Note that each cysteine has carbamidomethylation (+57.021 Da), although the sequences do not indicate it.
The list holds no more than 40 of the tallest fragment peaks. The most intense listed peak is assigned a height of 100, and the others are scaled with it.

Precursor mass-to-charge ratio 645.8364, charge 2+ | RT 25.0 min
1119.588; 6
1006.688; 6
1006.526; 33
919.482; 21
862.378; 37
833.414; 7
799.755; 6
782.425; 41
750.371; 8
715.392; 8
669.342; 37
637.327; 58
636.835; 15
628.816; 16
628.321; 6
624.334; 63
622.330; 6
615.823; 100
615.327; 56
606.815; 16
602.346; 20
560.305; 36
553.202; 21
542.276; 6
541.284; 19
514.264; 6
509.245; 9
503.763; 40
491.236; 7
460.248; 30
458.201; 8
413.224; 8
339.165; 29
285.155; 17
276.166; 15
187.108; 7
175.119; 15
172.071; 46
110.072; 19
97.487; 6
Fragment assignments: 637.327 (prec-NH3²⁺), 172.071 (b1), 782.425 (y6), 503.763 (y8²⁺), 669.342 (y5), 560.305 (y9²⁺), 1006.526 (y8), 460.248 (y7²⁺), 919.482 (y7), 110.072 (H immonium), 541.284 (y4), 285.155 (b2), 175.119 (y1), 276.166 (y2), 636.835 (prec-H2O²⁺), 509.245 (b4), 413.224 (y3), 491.236 (b4-H2O), 622.330 (b5)
Best hit: [+43.0058]-QLSHLQQHTR
Match confidence: 99%
Chemical formula: C53H87N21O17 | Monoisotopic mass: 1289.6589 Da | Precursor mass error: -0.5 ppm | Intensity explained: 52% | Cleavages seen: 9 of 9 | Order not fixed by the main ion series: none

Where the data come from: The sample originates from Homo sapiens. Sample details: strain: U2OS; extract: His10-SUMO-2 conjugate purification (denaturing). Proteins were cut into peptides with trypsin. Peptide fragmentation: HCD.